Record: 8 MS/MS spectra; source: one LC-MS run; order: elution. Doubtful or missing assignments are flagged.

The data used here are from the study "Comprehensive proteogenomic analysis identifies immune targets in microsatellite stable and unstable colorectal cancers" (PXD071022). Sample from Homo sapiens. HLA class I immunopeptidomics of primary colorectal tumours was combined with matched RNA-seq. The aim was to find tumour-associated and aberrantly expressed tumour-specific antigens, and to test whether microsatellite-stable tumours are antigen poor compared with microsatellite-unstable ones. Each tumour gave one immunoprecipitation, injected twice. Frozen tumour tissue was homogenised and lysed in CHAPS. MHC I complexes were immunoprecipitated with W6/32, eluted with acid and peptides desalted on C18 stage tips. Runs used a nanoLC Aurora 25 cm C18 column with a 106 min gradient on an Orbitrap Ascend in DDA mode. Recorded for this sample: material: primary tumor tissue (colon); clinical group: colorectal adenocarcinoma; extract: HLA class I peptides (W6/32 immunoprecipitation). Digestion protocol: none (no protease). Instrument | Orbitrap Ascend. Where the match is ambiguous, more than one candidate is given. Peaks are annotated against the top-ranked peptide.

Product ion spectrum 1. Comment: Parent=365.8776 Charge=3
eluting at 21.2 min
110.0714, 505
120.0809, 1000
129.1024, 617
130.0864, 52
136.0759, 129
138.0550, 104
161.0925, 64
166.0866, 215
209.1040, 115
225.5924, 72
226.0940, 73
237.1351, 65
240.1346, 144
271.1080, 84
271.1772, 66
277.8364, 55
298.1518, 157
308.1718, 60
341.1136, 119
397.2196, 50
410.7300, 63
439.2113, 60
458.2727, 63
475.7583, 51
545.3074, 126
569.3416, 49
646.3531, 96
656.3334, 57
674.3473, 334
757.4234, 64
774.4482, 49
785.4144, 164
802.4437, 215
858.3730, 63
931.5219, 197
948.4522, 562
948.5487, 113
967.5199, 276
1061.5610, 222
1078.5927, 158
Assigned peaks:
120.0809: immonium F
166.0866: y1+
458.2727: TRTV internal
475.7583: y8-NH3++
569.3416: b5-NH3+
774.4482: a7+
785.4144: b7-NH3+
802.4437: b7+
967.5199: y8+
Best hit: KTRTVSEKF
Estimated confidence: moderate, 80%

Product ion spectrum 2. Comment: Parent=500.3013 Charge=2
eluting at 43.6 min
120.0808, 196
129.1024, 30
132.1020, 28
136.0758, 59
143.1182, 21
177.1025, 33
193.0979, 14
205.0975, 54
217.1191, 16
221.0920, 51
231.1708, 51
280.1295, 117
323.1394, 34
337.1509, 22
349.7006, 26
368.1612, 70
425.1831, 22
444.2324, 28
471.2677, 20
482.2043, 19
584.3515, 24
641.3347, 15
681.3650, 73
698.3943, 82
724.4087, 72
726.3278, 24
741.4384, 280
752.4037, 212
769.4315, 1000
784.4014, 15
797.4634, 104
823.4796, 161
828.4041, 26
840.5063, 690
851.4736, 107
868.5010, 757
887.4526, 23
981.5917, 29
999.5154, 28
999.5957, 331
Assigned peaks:
132.1020: y1+
231.1708: y2+
349.7006: b6++
471.2677: b4+
584.3515: b5+
681.3650: b6-NH3+
698.3943: b6+
741.4384: a7+
752.4037: b7-NH3+
769.4315: b7+
840.5063: a8+
851.4736: b8-NH3+
868.5010: b8+
999.5957: p+
Best hit: KARDINAVL
Estimated confidence: strong, 90%
Cleavages seen: 5 of 8

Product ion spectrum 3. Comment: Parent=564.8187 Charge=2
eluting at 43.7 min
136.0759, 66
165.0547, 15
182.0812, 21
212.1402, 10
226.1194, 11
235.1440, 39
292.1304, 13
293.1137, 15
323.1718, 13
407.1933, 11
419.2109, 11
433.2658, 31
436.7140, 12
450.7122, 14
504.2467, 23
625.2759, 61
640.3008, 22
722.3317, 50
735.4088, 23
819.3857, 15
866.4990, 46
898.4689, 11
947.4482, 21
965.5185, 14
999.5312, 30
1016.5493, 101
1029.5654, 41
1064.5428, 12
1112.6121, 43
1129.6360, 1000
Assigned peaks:
136.0759: immonium Y
235.1440: a2+
866.4990: y7+
1029.5654: y8+
Best hit: VYSKKVEYL
Estimated confidence: weak, 50%
Probably mixed in: MLDHQPPQY, charge 2, m/z 564.76; its peaks: y1+ 182.0812, y3+ 407.1933, y4+ 504.2467, b5+ 625.2759, b6+ 722.3317, b7+ 819.3857

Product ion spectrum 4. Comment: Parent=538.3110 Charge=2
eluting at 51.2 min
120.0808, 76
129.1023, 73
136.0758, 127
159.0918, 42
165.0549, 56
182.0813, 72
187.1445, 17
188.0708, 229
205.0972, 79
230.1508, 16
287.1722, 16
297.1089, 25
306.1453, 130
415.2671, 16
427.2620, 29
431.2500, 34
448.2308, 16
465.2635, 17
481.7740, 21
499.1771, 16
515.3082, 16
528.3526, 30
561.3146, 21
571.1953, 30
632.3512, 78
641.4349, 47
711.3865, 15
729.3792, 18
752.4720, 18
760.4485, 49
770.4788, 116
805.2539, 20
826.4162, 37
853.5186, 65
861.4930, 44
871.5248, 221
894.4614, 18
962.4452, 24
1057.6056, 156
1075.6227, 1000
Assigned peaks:
159.0918: immonium W
205.0972: y1+
287.1722: b3+
306.1453: y2+
415.2671: b4+
427.2620: b8-H2O++
528.3526: b5+
641.4349: b6+
752.4720: b7-H2O+
770.4788: b7+
853.5186: b8-H2O+
871.5248: b8+
1075.6227: p+
Best hit: TGKKIIETW
Estimated confidence: very strong, 98%
Cleavages seen: 6 of 8
Probably mixed in: ITTKAISRW, charge 2, m/z 538.32; its peaks: y3+ 448.2308, y4+ 561.3146, y5+ 632.3512, y6+ 760.4485, y7+ 861.4930

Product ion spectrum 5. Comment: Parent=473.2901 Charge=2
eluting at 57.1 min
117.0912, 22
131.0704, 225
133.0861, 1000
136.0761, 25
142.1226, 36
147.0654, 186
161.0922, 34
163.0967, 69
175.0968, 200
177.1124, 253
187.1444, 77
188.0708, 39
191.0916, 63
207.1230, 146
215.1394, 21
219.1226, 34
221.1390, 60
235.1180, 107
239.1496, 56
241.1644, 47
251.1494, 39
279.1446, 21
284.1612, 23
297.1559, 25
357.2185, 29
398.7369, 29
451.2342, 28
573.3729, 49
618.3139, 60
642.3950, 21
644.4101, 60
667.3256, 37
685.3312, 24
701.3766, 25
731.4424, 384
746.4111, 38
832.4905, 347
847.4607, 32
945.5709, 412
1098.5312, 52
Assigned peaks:
187.1444: a2+
215.1394: b2+
284.1612: b3-H2O+
357.2185: y7-H2O++
573.3729: y5+
644.4101: y6+
731.4424: y7+
832.4905: y8+
945.5709: p+
Best hit: ITSASVRLV
Estimated confidence: strong, 95%
Cleavages seen: 4 of 8

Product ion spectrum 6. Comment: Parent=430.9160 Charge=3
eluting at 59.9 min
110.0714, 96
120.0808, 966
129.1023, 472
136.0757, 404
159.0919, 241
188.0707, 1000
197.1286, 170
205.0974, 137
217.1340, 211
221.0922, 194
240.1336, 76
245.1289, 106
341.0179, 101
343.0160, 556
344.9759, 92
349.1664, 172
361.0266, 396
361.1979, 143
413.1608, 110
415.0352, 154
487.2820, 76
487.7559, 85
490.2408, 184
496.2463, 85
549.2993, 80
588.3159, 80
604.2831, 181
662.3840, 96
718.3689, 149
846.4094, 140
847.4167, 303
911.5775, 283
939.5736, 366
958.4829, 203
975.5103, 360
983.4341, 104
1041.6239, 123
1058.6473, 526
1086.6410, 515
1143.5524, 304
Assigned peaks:
120.0808: b2-NH3++
159.0919: immonium W
205.0974: y1+
911.5775: a8+
939.5736: b8+
1058.6473: a9+
1086.6410: b9+
Best hit: RVKQEKGIFW
Estimated confidence: weak, 60%

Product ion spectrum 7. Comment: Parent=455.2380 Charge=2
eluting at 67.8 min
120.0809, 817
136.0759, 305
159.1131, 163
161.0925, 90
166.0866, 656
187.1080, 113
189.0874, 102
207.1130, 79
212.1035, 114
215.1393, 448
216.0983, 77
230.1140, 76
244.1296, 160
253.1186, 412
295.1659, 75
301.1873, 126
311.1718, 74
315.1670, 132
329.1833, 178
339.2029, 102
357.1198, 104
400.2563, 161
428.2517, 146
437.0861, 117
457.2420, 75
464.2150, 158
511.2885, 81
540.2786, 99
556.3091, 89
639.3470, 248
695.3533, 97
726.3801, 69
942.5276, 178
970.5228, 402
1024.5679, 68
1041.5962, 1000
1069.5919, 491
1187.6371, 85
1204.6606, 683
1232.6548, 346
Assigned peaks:
120.0809: immonium F
159.1131: a2+
166.0866: y1+
187.1080: b2+
216.0983: SAG internal
253.1186: y2+
315.1670: b4+
329.1833: SAGI internal
400.2563: a5+
428.2517: b5+
464.2150: y4-H2O+
556.3091: b6+
639.3470: b7-H2O+
726.3801: b8-H2O+
Best hit: VSAGIQTSF
Estimated confidence: very strong, 98%
Cleavages seen: 6 of 8

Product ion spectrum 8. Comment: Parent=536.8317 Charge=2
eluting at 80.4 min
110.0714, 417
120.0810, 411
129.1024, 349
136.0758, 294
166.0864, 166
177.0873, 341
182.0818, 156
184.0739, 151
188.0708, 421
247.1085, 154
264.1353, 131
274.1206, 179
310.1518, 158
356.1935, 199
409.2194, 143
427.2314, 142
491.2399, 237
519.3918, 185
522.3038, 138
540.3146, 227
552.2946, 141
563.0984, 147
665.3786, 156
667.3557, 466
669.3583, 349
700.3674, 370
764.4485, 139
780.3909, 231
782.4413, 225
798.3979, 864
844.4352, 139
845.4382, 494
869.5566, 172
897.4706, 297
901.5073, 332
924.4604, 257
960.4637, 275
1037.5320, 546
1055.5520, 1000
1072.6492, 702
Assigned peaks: no assignments
Best hit: no reliable match